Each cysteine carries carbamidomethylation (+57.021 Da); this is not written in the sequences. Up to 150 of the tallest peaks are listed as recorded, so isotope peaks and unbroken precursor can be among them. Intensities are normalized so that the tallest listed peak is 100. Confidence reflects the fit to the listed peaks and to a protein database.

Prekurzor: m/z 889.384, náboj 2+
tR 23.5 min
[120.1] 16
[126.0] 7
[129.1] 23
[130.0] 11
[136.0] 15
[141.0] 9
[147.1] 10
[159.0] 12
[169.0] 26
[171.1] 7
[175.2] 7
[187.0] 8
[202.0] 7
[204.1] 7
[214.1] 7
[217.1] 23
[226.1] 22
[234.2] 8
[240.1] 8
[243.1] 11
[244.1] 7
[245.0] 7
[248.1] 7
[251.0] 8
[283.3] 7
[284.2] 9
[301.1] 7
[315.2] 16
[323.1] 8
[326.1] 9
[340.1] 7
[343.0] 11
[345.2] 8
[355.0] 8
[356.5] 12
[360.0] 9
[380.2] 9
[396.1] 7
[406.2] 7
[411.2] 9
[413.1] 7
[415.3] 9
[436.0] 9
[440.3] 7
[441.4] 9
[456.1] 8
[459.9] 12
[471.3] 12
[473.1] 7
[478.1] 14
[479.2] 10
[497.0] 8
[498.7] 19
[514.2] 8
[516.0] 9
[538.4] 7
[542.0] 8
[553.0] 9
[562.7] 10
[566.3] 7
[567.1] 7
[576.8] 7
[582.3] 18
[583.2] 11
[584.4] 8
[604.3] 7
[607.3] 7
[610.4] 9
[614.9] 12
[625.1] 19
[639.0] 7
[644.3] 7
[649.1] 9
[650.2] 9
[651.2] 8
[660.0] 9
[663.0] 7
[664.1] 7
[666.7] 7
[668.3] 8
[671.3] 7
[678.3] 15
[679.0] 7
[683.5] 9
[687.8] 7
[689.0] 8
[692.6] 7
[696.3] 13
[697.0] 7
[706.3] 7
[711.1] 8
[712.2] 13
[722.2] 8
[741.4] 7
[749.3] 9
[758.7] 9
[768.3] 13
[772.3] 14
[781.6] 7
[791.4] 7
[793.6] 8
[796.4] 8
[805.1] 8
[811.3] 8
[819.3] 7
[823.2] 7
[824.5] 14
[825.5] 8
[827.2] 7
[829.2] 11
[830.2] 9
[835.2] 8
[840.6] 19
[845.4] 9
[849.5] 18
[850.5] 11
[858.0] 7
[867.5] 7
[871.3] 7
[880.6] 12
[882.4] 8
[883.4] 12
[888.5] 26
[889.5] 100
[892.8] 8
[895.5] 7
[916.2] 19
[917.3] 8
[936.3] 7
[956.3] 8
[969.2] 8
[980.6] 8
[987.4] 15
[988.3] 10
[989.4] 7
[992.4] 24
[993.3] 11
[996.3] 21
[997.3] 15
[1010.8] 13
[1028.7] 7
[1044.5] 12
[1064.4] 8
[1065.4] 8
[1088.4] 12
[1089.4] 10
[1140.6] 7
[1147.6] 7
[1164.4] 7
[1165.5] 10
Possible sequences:
* LMDSNETASGFFDESK (confident, 99%)
Modifications: none
Matched intensity: 12%
Cleavages seen: 11 of 15
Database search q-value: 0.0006
Protein: Nuclear pore complex protein Nup93-1 (Nup93-1, Q9XZ06)
Residues: 763-778
Residues the ladder does not order: L1-M2, S4-E6, D13-E14
Annotated peaks: 120.1 [imm F] | 147.1 [y1] | 217.1 [a2] | 234.2 [y2] | 245.0 [b2] | 360.0 [b3] | 478.1 [y4] | 625.1 [y5] | 772.3 [y6] | 829.2 [y7] | 916.2 [y8] | 917.3 [y8 isotope] | 987.4 [y9] | 1088.4 [y10]

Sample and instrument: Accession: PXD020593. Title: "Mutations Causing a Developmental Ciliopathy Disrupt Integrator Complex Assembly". Species in the dataset: Drosophila melanogaster and Homo sapiens. The peptides result from digestion with trypsin. The measurements were made on Orbitrap Fusion. Fragments were measured at unit resolution, so match them within 0.5 m/z.